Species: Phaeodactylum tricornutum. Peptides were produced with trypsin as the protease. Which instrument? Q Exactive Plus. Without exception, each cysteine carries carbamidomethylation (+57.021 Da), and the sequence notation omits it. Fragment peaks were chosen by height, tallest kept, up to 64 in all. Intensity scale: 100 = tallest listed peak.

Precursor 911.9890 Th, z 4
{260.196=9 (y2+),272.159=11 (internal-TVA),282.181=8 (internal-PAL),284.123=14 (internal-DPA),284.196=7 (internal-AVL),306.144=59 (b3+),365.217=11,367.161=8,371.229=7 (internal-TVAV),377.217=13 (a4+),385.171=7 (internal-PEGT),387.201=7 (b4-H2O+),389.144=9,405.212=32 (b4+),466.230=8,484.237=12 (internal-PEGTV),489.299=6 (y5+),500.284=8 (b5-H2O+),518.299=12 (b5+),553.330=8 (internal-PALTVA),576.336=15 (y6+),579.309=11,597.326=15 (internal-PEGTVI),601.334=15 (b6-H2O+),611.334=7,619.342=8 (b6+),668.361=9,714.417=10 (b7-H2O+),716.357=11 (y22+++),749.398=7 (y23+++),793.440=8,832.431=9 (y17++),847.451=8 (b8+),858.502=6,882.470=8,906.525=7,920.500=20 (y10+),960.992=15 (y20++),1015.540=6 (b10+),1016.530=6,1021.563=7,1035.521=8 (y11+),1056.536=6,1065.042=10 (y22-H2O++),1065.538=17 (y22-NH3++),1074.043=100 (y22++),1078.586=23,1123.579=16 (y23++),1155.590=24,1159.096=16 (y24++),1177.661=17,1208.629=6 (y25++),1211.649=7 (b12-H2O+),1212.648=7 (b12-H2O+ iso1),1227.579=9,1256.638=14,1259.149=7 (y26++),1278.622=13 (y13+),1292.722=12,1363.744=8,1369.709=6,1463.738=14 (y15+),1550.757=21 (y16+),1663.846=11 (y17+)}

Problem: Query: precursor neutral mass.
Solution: Taking the proton mass 1.00728 off the m/z and then multiplying by 4 gives 3643.927 Da.

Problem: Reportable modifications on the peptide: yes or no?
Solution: No modifications to list.

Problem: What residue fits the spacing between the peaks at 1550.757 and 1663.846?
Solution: Gap 113.089: leucine or isoleucine (L/I), residue mass 113.084.

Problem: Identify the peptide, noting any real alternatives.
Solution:
1) SFAVLTLDPALTVAVPEGTVISGKNEDGSTVSGTALK 99%

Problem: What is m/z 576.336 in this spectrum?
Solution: Ion y6+ is the peak at m/z 576.336: the last 6 residues (SGTALK), charge 1+.

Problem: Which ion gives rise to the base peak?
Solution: That peak, m/z 1074.043, is y22++: the last 22 residues (PEGTVISGKNEDGSTVSGTALK), charge 2+.

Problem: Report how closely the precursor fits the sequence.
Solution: The m/z should be 911.9872 in theory, so the error is +2.0 ppm.

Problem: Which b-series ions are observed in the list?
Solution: b3, b4, b5, b6, b8 and b10.